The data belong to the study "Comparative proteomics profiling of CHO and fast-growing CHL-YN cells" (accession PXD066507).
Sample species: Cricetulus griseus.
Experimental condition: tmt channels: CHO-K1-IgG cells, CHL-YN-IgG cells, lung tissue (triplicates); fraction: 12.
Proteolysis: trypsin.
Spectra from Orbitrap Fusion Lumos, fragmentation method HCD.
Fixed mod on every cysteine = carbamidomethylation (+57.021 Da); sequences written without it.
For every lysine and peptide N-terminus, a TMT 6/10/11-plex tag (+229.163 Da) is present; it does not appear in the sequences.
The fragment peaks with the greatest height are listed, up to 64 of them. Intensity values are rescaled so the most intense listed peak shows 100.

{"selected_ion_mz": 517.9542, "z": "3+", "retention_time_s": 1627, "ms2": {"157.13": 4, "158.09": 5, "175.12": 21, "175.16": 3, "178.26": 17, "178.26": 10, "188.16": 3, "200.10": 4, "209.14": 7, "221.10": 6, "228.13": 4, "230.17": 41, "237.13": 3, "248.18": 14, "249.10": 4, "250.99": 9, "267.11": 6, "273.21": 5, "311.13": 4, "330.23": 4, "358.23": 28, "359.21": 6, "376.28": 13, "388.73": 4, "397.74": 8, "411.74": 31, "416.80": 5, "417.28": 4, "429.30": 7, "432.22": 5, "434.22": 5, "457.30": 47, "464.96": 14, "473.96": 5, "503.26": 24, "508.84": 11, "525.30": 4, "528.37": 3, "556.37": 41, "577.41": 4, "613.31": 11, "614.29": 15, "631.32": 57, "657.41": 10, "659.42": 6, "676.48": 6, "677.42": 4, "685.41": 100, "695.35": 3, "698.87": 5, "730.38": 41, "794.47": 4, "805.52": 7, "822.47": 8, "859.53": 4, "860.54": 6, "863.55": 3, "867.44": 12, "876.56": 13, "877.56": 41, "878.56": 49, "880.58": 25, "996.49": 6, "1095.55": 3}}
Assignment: QVVEHVQAQER (99%)
PTMs: only the fixed ones
Chemical formula: C63[13C]4H111N20[15N]O21
Share of listed intensity explained: 64%
Backbone bonds with an ion: 9 of 10
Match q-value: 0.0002
Precursor neutral mass: 1550.841 Da
Ion assignments:
* 175.12 = y1
* 432.22 = y3
* 503.26 = y4
* 631.32 = y5
* 730.38 = y6
* 867.44 = y7
* 434.22 = y7(2+)
* 996.49 = y8
* 1095.55 = y9
* 358.23 = b1
* 457.30 = b2
* 556.37 = b3
* 685.41 = b4
* 822.47 = b5
* 411.74 = b5(2+)
* 525.30 = b7(2+)
* 158.09 = y1-NH3
* 613.31 = y5-H2O
* 614.29 = y5-NH3
* 330.23 = a1
* 429.30 = a2
* 528.37 = a3
* 657.41 = a4
* 794.47 = a5
* 200.10 = internal QA
* 209.14 = internal HV-CO
* 228.13 = internal VQ
* 237.13 = internal HV
* 249.10 = internal EH-H2O
* 267.11 = internal EH
* 230.17 = intact tag